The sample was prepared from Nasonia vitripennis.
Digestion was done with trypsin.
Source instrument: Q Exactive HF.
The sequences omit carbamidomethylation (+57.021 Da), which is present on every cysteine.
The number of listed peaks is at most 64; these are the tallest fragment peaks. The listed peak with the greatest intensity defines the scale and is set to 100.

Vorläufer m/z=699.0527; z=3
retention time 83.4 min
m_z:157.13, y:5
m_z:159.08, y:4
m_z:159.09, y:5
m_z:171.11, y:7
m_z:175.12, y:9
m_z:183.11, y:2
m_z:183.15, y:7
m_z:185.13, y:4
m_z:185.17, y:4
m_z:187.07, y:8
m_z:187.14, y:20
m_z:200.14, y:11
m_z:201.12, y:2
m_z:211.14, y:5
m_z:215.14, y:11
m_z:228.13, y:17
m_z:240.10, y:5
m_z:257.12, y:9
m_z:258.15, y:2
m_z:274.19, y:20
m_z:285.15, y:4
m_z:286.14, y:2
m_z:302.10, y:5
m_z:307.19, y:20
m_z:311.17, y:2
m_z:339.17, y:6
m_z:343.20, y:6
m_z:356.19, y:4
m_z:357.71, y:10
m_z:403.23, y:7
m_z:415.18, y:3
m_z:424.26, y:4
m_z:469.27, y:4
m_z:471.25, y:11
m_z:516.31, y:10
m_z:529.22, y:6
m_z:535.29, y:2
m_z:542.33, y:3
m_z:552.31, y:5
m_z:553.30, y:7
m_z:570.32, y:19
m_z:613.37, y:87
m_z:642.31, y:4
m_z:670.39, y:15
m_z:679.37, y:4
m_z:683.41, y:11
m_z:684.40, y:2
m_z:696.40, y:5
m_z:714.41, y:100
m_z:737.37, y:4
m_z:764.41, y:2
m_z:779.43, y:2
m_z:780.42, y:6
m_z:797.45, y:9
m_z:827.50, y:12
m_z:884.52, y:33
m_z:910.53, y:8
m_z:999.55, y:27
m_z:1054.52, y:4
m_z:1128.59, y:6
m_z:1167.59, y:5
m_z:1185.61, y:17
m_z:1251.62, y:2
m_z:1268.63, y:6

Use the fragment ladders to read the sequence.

Neutral mass 2094.136 Da (precursor m/z 699.0527, 3+).

y-ion series, C-terminus onward, starting at 19.018 (water plus a proton):
y1 175.12: +156.10 = R
y2 274.19: +99.07 = V
y3 403.23: +129.04 = E
y4 516.31: +113.08 = L/I
y5 613.37: +97.06 = P
y6 714.41: +101.04 = T
y7 827.50: +113.09 = L/I
y8 884.52: +57.02 = G
y9 999.55: +115.03 = D
y10 1128.59: +129.04 = E
y11 1185.61: +57.02 = G
Last y -> MH+ (whole peptide): 909.53 = a gap (residues unknown)

b ions: N-terminus first, starting mass one proton (1.007):
b2 215.14: +214.13 = a gap that fits L/I + T (order open)
b3 343.20: +128.06 = Q
b4 471.25: +128.05 = Q
b5 570.32: +99.07 = V
b6 683.41: +113.09 = L/I
b7 797.45: +114.04 = N
b8 910.53: +113.08 = L/I

The steps fix {214.13}QQVLNLGEDGLTPLEVR, where a mass stands for residues that they leave open. L is written for L/I.

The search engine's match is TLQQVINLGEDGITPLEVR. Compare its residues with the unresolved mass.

TL accounts for the 214.13 gap (calc. 214.132).
Calculated mass 2094.132 Da; observed 2094.136 Da.

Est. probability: 0.99
Peak annotations:
- int(GE-CO), 159.08
- int(LG), 171.11
- y1, 175.12
- int(PL-CO), 183.15
- int(GE), 187.07
- a2, 187.14
- int(QV-CO), 200.14
- int(PL), 211.14
- b2, 215.14
- int(QV), 228.13
- int(QQ), 257.12
- y2, 274.19
- int(NLG), 285.15
- int(DGI), 286.14
- int(GED), 302.10
- y5^2+, 307.19
- b3, 343.20
- int(QQV), 356.19
- y6^2+, 357.71
- y3, 403.23
- int(LGED), 415.18
- int(LQQV), 469.27
- b4, 471.25
- y4, 516.31
- b5-H2O, 552.31
- b5-NH3, 553.30
- b5, 570.32
- y5, 613.37
- b6, 683.41
- y6-H2O, 696.40
- y6, 714.41
- b7-H2O, 779.43
- b7-NH3, 780.42
- b7, 797.45
- y7, 827.50
- y8, 884.52
- b8, 910.53
- y9, 999.55
- y10, 1128.59
- y11-H2O, 1167.59
- y11, 1185.61
- b12-NH3, 1251.62